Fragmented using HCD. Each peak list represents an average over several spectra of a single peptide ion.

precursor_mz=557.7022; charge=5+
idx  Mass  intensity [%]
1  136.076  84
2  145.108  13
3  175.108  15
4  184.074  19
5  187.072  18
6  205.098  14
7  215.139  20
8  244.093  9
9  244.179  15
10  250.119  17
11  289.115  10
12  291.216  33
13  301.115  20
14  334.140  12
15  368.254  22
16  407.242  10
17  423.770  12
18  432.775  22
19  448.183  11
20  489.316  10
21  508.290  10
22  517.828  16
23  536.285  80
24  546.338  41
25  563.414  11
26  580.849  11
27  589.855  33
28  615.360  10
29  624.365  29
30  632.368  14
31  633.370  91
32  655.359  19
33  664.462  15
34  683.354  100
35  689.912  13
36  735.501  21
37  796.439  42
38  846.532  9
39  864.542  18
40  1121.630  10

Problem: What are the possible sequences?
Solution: [iTRAQ4plex]-VYEFIFGENYISSGGLEATK[iTRAQ4plex]K[iTRAQ4plex]
Estimated confidence: high, 99%

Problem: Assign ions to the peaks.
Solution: 291.216 [y(1)]; 563.414 [y(2)]; 664.462 [y(3)]; 735.501 [y(4)]; 368.254 [y(4)^2+]; 864.542 [y(5)]; 432.775 [y(5)^2+]; 489.316 [y(6)^2+]; 517.828 [y(7)^2+]; 546.338 [y(8)^2+]; 589.855 [y(9)^2+]; 633.370 [y(10)^2+]; 689.912 [y(11)^2+]; 244.179 [b(1)]; 407.242 [b(2)]; 536.285 [b(3)]; 683.354 [b(4)]; 796.439 [b(5)]; 846.532 [y(5)-H2O]; 423.770 [y(5)-H2O^2+]; 580.849 [y(9)-H2O^2+]; 624.365 [y(10)-H2O^2+]; 508.290 [a(3)]; 655.359 [a(4)]; 187.072 [int(GE)]; 205.098 [int(FG)]; 244.093 [int(EN)]; 289.115 [int(SSGG)]; 301.115 [int(GEN)]; 334.140 [int(FGE)]; 448.183 [int(FGEN)]; 136.076 [Y immonium]; 145.108 [tag ion]